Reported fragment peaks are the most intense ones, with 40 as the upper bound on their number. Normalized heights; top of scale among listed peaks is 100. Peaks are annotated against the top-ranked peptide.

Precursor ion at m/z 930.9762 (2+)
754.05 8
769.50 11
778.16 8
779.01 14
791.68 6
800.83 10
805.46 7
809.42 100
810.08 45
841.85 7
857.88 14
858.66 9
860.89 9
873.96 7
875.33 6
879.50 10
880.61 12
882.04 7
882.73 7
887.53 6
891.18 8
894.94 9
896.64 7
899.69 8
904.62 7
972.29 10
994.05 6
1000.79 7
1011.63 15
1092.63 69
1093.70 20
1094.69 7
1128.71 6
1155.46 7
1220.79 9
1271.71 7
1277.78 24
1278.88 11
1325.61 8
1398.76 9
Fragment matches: 880.61 (y8+), 1092.63 (y10+), 1220.79 (y11+), 1277.78 (y12+), 809.42 (y16++), 887.53 (y18++), 769.50 (b9+), 805.46 (y7-H2O+), 1093.70 (y10+ M+1), 1278.88 (y12+ M+1)
Putative peptide: SGVPGSVGQPDGTVVSYVR
Confidence: 0.90
Monoisotopic mass: 1859.9377 Da; Precursor mass error: +0.1 ppm; Matched intensity: 48%; Bonds covered: 6 of 18; Protein match: PGF-pre-PGF domain-containing protein (JK351_08590, A0A8T5CXH3); Residues: 2072-2090; Order not shown by the fragments: G2-V3, P4-V7, P10-D11, G12-R19

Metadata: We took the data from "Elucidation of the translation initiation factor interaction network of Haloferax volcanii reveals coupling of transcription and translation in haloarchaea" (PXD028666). Species of origin: Haloferax volcanii. Nickel-chelating Sepharose affinity eluates dialyzed, trypsin digested, C18 desalted; nanoLC on 50 cm C18 column, Orbitrap Velos Pro, data-dependent CID or HCD MS/MS; Proteome Discoverer SEQUEST search. Recorded for this sample: material: cytoplasmic extract, nickel affinity eluate; extract: His6-tag co-affinity isolation, tryptic digest. Proteins were subjected to digestion with trypsin. Setup: LTQ Orbitrap Velos, CID. Fragments were measured at unit resolution, so match them within 0.5 m/z.